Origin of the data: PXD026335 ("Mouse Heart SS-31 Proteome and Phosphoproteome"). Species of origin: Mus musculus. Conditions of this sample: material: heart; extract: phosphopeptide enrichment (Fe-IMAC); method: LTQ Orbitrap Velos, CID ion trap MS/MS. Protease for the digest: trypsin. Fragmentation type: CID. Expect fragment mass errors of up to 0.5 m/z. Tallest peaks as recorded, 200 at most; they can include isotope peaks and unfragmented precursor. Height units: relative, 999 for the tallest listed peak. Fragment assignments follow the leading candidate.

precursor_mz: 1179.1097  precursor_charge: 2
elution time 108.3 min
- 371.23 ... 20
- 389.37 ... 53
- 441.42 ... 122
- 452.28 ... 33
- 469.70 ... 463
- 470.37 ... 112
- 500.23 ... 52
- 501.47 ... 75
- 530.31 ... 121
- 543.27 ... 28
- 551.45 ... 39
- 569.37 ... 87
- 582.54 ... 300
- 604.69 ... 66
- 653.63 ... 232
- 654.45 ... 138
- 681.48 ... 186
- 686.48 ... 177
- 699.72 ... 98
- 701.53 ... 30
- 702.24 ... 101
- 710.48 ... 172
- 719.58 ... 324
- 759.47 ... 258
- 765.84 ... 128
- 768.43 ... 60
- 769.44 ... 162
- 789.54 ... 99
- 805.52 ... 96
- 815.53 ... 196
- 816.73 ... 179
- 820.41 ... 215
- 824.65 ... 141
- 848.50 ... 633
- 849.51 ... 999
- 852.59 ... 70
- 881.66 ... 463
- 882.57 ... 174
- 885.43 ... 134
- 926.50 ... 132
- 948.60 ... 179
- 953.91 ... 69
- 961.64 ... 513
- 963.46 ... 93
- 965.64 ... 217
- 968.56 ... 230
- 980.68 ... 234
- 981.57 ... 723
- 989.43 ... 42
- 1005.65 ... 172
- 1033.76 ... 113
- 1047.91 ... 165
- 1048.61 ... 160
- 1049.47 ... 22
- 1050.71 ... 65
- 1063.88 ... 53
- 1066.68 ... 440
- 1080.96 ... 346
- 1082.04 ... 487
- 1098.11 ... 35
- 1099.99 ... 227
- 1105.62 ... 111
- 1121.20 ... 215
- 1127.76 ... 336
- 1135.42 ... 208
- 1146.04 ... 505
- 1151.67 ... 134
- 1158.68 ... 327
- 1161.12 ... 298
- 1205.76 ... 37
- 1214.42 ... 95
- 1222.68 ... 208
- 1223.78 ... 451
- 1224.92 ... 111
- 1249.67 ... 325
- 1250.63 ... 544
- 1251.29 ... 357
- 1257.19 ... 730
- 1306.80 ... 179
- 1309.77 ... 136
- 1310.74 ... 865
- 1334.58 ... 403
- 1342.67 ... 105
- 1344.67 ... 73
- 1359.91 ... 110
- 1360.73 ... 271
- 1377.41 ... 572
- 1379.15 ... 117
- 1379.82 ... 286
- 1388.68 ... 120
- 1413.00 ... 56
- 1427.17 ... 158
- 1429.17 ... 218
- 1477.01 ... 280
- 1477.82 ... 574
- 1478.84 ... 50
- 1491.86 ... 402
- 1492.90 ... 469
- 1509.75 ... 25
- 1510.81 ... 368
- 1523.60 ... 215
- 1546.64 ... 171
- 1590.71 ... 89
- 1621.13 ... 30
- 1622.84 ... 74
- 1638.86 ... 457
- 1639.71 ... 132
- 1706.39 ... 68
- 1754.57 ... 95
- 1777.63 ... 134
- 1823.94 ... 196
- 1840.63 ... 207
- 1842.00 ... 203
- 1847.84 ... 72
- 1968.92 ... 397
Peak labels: 389.37 y3 +IEK, 719.58 y6 +DSQ, 848.50 y7 +E, 961.64 y8 +L, 1048.61 y9 +S, 1135.42 y10 +S, 1249.67 y11 +N, 1377.41 y12 +Q, 1477.01 y13 +V, 582.54 b5, 653.63 b6 +A, 768.43 b7 +D, 881.66 b8 +I, 980.68 b9 +V, 1222.68 b11 +QN, 1309.77 b12 +S, 1509.75 b14 +SL, 1638.86 b15 +E, 1968.92 b18 +DSQ, 371.23 y3-H2O, 500.23 y4-NH3, 701.53 y6-H2O, 1360.73 y12-NH3, 452.28 b4-NH3, 1205.76 b11-NH3, 1379.82 b13-NH3, 1491.86 b14-H2O, 1621.13 b15-H2O, 1823.94 b17-NH3, 441.42 a4, 882.57 b8 13C, 1049.47 y9 13C, 1639.71 b15 13C
Plausible peptides:
- (fo)-VVELLADIVQNSSLEDSQIEK, probability 0.90
PTMs: formylation on the N-terminus; Chemical formula: C101H169N25O39; Calculated monoisotopic mass: 2356.2010 Da; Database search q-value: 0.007; Observed mass: 2356.205 Da; Order taken from the database: V1-L5, D16-Q18, I19-K21